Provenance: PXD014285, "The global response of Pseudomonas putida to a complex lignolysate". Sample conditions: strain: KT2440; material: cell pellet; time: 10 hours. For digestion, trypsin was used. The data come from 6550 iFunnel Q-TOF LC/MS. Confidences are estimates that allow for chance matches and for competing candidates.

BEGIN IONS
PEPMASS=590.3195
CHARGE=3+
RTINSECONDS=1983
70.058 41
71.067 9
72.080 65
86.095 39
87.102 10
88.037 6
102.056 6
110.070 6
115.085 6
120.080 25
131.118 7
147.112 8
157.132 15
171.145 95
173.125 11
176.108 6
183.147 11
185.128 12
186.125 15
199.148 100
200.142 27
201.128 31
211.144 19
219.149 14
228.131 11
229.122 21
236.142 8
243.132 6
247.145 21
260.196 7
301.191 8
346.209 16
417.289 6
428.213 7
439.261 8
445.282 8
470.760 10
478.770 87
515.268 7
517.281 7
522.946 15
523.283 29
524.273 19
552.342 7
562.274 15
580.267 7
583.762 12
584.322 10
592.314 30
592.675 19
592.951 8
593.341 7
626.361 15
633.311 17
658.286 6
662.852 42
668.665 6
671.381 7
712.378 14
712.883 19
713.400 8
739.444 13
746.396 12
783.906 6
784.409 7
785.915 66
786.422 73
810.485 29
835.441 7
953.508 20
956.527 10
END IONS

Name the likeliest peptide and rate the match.
VVFVGDGDGIALSAAHLK, 0.99

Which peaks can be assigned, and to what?
72.080 -> V immonium; 86.095 -> L/I immonium; 110.070 -> H immonium; 120.080 -> F immonium; 147.112 -> y1; 199.148 -> b2; 260.196 -> y2; 346.209 -> b3; 417.289 -> a4; 445.282 -> b4; 584.322 -> precursor-H2O³⁺; 626.361 -> y6; 662.852 -> y14²⁺; 712.378 -> y15²⁺; 712.883 -> y15²⁺ 13C; 739.444 -> y7; 746.396 -> b16-H2O²⁺; 785.915 -> y16²⁺; 786.422 -> y16²⁺ 13C; 810.485 -> y8; 835.441 -> y17²⁺

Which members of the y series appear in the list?
y1, y2, y6, y7, y8, y14, y15, y16 and y17.

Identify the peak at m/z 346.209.
m/z 346.209 is identified as b3, representing the first 3 residues (VVF), charge 1+.

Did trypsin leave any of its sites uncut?
Zero.